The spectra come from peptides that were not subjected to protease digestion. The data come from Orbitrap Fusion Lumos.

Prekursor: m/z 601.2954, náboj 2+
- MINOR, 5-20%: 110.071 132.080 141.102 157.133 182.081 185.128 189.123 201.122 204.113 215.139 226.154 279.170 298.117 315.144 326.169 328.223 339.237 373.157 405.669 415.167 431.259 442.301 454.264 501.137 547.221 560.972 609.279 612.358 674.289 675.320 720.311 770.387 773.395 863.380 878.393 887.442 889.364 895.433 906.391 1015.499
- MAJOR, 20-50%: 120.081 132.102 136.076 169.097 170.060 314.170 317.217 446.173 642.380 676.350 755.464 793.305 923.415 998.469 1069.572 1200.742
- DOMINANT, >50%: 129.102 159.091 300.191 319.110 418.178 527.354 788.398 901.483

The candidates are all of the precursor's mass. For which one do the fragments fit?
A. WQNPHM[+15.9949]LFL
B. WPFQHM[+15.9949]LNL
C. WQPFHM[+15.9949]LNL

Answer: A
Tally of matched b and y ions: 9 for A, 2 for B and 4 for C.

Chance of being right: 99%
Labelled peaks: y1 +L at 132.102 | y2 +F at 279.170 | y5 +HM[+15.9949]L at 676.350 | y6 +P at 773.395 | y7 +N at 887.442 | y8 +Q at 1015.499 | b2 +WQ at 315.144 | b6^2 at 405.669 | b7 +L at 923.415 | y8-NH3 at 998.469 | b2-NH3 at 298.117 | b6-NH3 at 793.305 | b7-NH3 at 906.391 | immonium H at 110.071 | immonium F at 120.081 | immonium W at 159.091